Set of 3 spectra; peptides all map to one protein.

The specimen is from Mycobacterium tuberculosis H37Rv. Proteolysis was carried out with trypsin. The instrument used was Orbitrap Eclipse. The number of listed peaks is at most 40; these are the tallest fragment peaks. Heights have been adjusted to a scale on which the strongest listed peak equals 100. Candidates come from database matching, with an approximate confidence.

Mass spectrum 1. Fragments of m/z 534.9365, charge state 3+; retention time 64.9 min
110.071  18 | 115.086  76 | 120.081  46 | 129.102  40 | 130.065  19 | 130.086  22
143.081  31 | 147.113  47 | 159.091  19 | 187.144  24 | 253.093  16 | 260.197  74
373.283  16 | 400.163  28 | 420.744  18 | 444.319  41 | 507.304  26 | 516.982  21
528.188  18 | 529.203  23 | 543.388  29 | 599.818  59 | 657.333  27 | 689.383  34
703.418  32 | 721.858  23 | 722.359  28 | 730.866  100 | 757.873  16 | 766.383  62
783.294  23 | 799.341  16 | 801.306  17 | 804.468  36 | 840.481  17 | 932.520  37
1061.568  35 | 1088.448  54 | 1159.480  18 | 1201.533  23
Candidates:
1. AAFDHEQTC[Carbamidomethyl]VAIIK (prob. 99%)
Annotation: {"147.113": "y1", "260.197": "y2", "373.283": "y3", "187.144": "y3 2+", "444.319": "y4", "543.388": "y5", "703.418": "y6", "804.468": "y7", "932.520": "y8", "1061.568": "y9", "599.818": "y10 2+", "657.333": "y11 2+", "730.866": "y12 2+", "766.383": "y13 2+", "143.081": "b2", "799.341": "b7", "1159.480": "b10", "129.102": "y1-H2O", "130.086": "y1-NH3", "721.858": "y12-H2O 2+", "722.359": "y12-NH3 2+", "757.873": "y13-NH3 2+", "115.086": "a2", "253.093": "int(DH)", "400.163": "int(FDH)", "529.203": "int(FDHE)", "110.071": "imm H", "120.081": "imm F"}

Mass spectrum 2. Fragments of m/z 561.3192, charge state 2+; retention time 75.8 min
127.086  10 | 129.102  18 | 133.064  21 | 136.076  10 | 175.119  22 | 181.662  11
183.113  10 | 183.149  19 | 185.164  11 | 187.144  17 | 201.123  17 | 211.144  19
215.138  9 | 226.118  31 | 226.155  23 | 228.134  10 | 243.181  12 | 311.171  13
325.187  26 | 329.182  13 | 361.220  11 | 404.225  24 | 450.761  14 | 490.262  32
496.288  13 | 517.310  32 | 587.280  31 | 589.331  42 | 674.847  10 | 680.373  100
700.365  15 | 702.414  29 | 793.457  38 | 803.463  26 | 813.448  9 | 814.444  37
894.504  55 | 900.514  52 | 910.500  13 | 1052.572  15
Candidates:
1. AGVTLYLTGAR (prob. 99%)
Annotation: {"175.119": "y1", "404.225": "y4", "517.310": "y5", "680.373": "y6", "793.457": "y7", "894.504": "y8", "228.134": "b3", "329.182": "b4", "311.171": "b4-H2O", "136.076": "imm Y"}

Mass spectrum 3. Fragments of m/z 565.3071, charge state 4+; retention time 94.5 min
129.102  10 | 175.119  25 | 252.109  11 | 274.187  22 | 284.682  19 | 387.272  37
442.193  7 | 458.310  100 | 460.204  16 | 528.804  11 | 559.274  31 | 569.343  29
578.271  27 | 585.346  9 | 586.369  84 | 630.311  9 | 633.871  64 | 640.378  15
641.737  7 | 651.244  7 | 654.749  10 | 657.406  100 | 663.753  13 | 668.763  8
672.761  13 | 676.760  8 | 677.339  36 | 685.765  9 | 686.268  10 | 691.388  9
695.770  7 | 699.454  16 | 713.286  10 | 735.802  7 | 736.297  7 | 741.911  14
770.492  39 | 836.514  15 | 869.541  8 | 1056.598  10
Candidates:
1. NHPSAAVVTDPLGYHGVLAALR (prob. 99%)
Annotation: {"175.119": "y1", "699.454": "y7", "836.514": "y8", "1056.598": "y10", "528.804": "y10 2+", "585.346": "y11 2+", "633.871": "y12 2+", "691.388": "y13 2+", "741.911": "y14 2+", "252.109": "b2", "578.271": "b6", "677.339": "b7"}

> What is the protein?
Bifunctional purine biosynthesis protein PurH (purH, P9WHM7).

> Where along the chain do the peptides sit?
NHPSAAVVTDPLGYHGVLAALR (144-165), AAFDHEQTCVAIIK (270-283), AGVTLYLTGAR (509-519).

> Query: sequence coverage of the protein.
The peptides include 47 of the 523 residues of the protein (9%).